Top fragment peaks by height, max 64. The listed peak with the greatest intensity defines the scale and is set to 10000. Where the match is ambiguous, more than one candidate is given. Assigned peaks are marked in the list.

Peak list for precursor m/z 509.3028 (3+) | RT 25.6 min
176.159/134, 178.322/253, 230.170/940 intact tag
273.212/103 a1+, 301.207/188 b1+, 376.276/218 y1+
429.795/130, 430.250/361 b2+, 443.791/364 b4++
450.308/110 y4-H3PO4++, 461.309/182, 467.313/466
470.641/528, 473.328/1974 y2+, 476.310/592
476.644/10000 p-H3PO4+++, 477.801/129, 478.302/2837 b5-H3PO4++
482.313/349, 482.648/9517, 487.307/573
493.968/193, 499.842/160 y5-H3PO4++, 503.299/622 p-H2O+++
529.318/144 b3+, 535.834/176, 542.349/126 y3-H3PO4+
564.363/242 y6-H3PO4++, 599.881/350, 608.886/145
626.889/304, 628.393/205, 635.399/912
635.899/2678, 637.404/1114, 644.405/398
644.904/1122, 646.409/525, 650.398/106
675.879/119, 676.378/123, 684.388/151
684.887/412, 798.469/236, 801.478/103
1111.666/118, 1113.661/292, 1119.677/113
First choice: [TMT6plex]-AEVK[TMT6plex]S[Phospho]PK[TMT6plex]
Confidence: firm, 99%
Close rivals: none in contention
PTMs: a TMT 6/10/11-plex tag on the N-terminus, a TMT 6/10/11-plex tag on K4, phosphorylation on S5 and a TMT 6/10/11-plex tag on K7
Calculated monoisotopic mass: 1524.8885 Da
Bonds covered: 6 of 6
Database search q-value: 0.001
Protein match: AHNAK nucleoprotein (Ahnak, E9Q616)
Organism: Mus musculus
Measured neutral mass: 1524.887 Da

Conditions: Taxonomy: Mus musculus. Sample conditions: strain: C57BL/6J; material: quadriceps muscle; extract: TiO2 phosphopeptide enrichment (acetyl-lysine flow-through); sex: female; mixed groups: young, aged, aged + Corylin, pooled reference. Cleavage enzyme: trypsin. The peptides were measured on Orbitrap Fusion Lumos.